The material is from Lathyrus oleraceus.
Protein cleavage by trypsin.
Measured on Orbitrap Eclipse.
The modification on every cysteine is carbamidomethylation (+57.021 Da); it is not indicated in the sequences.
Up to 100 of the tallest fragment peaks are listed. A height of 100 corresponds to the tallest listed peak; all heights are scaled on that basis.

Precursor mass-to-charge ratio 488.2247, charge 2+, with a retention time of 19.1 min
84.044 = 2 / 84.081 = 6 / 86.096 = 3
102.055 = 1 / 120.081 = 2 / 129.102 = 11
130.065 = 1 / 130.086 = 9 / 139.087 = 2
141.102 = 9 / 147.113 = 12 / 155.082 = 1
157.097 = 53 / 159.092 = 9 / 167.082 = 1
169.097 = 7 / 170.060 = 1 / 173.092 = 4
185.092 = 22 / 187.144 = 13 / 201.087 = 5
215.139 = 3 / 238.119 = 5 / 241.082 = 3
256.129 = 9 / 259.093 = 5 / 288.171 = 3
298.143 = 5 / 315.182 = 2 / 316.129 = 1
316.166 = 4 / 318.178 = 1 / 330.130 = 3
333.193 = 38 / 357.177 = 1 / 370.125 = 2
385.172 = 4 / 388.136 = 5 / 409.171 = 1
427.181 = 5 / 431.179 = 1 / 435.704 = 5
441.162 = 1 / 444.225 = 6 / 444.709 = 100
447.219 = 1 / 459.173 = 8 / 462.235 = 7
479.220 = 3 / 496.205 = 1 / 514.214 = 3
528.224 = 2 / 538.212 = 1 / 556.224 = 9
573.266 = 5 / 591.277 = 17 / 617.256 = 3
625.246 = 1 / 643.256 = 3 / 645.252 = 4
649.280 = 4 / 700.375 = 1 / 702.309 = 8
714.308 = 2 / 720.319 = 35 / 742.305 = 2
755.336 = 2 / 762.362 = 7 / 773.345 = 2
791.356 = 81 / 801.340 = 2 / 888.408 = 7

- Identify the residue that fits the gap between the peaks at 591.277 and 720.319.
  Peak-to-peak difference 129.042; matches glutamate (E), residue mass 129.043.

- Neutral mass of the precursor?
  974.435 Da, the result of (m/z minus 1.00728) times 2.

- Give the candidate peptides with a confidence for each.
  SPAEEEWK
Confidence: 0.99
Alternatives: -

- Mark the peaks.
  immonium E-H2O (84.044), immonium K-NH3 (84.081), immonium E (102.055), y1-H2O+ (129.102), y1-NH3+ (130.086), PA-CO internal (141.102), y1+ (147.113), a2+ (157.097), immonium W (159.092), b2-H2O+ (167.082), PA internal (169.097), AE-CO internal (173.092), b2+ (185.092), AE internal (201.087), b3-H2O+ (238.119), EE-H2O internal (241.082), b3+ (256.129), EE internal (259.093), PAE internal (298.143), y2-H2O+ (315.182), EW internal (316.129), y2-NH3+ (316.166), AEE internal (330.130), y2+ (333.193), a4+ (357.177), EEE-H2O internal (370.125), b4+ (385.172), EEE internal (388.136), PAEE internal (427.181), y7-H2O++ (435.704), y3-H2O+ (444.225), y7++ (444.709), AEEE internal (459.173), y3+ (462.235), p-H2O++ (479.220), b5-H2O+ (496.205), b5+ (514.214), PAEEE internal (556.224), y4-H2O+ (573.266), y4+ (591.277), b6-H2O+ (625.246), b6+ (643.256), y5-H2O+ (702.309), y5+ (720.319), PAEEEW internal (742.305), y6-H2O+ (773.345), y6+ (791.356), y7+ (888.408)

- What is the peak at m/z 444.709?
  It is y7++ at m/z 444.709: the last 7 residues (PAEEEWK), charge 2+.

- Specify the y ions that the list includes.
  y1, y2, y3, y4, y5, y6 and y7.

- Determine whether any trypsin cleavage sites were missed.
  There are none.

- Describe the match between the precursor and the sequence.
  The m/z calculates to 488.2245, so the error is +0.3 ppm.